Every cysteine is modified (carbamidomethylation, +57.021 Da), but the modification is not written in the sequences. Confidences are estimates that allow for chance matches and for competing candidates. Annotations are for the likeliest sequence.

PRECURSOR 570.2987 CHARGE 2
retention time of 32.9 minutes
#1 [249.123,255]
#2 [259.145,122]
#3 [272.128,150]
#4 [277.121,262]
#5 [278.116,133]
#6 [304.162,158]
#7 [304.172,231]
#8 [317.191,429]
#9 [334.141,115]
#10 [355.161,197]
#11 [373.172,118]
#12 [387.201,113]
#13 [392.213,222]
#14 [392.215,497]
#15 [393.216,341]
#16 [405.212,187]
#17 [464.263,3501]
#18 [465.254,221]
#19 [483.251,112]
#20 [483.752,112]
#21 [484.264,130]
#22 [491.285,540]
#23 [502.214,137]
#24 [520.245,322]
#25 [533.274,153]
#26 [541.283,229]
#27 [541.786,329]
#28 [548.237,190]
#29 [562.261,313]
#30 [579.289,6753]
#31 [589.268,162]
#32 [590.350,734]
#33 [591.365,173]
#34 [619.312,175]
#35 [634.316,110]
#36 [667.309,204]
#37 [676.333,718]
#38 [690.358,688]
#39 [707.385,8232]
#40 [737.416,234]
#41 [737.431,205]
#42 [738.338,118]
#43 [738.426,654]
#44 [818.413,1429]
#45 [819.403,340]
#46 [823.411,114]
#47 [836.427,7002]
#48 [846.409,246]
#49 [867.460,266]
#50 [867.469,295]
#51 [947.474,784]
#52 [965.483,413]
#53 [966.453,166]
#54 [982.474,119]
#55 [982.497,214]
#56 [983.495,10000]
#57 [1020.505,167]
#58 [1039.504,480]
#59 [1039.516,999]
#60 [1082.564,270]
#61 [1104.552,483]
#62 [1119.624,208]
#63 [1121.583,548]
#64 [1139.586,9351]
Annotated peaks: 317.191 = y3 +AAR | 464.263 = y4 +F | 579.289 = y5 +D | 707.385 = y6 +K | 836.427 = y7 +E | 983.495 = y8 +F | 1082.564 = y9 +V | 541.786 = y9²⁺ | 304.162 = b3 +GVF | 676.333 = b6 +EKD | 965.483 = b9 +FAA | 562.261 = y5-NH3 | 690.358 = y6-NH3 | 818.413 = y7-H2O | 819.403 = y7-NH3 | 483.251 = y8-H2O²⁺ | 533.274 = y9-NH3²⁺ | 1139.586 = parent | 249.123 = int FE-CO | 277.121 = int FE | 334.141 = int DFA | 355.161 = int EKD-H2O | 373.172 = int EKD | 387.201 = int FEK-H2O | 405.212 = int FEK | 520.245 = int FEKD | 483.752 = y8-H2O²⁺ M+1
Best candidate: GVFEKDFAAR, probability 0.99
PTMs: none
Molecular formula: C52H78N14O15
Explained intensity: 83%
Bonds covered: 8 of 9
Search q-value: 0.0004
Peptide ends: one end was not made by the enzyme

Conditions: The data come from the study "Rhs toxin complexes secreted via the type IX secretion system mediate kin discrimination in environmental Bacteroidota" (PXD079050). Origin (species): Chryseobacterium nematophagum. The enzyme used for digestion was trypsin. Measurements were performed with timsTOF HT as the instrument.